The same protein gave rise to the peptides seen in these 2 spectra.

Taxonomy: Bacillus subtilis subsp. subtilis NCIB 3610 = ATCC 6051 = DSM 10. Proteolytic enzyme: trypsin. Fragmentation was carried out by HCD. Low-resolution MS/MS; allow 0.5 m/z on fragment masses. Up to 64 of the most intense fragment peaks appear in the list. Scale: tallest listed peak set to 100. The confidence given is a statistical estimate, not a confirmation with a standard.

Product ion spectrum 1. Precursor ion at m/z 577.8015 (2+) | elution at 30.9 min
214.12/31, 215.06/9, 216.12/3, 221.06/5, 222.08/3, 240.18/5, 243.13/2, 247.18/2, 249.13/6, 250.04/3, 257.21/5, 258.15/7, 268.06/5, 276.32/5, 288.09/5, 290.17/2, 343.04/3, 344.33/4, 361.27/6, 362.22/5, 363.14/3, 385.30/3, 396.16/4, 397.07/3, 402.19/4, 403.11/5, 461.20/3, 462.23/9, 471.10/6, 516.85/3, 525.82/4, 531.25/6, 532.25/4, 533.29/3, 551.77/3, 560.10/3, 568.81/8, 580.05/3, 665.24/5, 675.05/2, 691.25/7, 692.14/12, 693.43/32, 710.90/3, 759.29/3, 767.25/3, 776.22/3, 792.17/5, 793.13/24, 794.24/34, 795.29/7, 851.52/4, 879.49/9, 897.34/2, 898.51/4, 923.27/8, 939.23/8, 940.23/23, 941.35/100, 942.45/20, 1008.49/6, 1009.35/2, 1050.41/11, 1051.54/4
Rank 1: (-17.03)-QRQPSLWEK
Confidence in the match: very high
Labelled peaks: 240.18 [a2], 258.15 [y2-18], 268.06 [b2], 276.32 [y2], 396.16 [b3], 462.23 [y3], 568.81 [p-18^2+], 693.43 [b6], 759.29 [y6], 879.49 [b7], 1008.49 [b8], 1009.35 [b8 isotope]

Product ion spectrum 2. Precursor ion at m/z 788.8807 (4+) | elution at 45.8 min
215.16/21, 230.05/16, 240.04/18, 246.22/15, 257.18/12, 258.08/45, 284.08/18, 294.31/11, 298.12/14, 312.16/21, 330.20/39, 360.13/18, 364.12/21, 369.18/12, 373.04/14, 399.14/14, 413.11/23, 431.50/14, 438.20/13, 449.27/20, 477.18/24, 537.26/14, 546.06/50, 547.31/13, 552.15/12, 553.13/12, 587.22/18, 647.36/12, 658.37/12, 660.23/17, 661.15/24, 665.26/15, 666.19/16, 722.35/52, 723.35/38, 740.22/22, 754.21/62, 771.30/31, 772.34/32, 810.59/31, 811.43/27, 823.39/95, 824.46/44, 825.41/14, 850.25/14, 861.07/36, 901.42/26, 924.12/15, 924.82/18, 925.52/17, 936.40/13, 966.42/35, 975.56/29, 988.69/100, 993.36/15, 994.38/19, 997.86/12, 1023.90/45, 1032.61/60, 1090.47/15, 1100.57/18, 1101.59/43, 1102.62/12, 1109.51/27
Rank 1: AWLNC(+57.02)HTDQGHWLVETNPGITGLNYQK
Confidence in the match: very high
Labelled peaks: 230.05 [a2], 240.04 [b2-18], 257.18 [y2-18], 258.08 [b2], 438.20 [y3], 546.06 [y10^2+], 552.15 [y4], 647.36 [y5-18], 665.26 [y5], 722.35 [y6], 810.59 [b13^2+], 823.39 [y7], 824.46 [y7 isotope], 924.82 [b15^2+], 936.40 [y8], 993.36 [y9], 1090.47 [y10]

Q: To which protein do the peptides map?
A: Putative sugar kinase YoaC (yoaC, O34861).

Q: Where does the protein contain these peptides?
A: QRQPSLWEK (142-150), AWLNCHTDQGHWLVETNPGITGLNYQK (278-304).

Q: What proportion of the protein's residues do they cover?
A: 36 of its 487 residues (7%).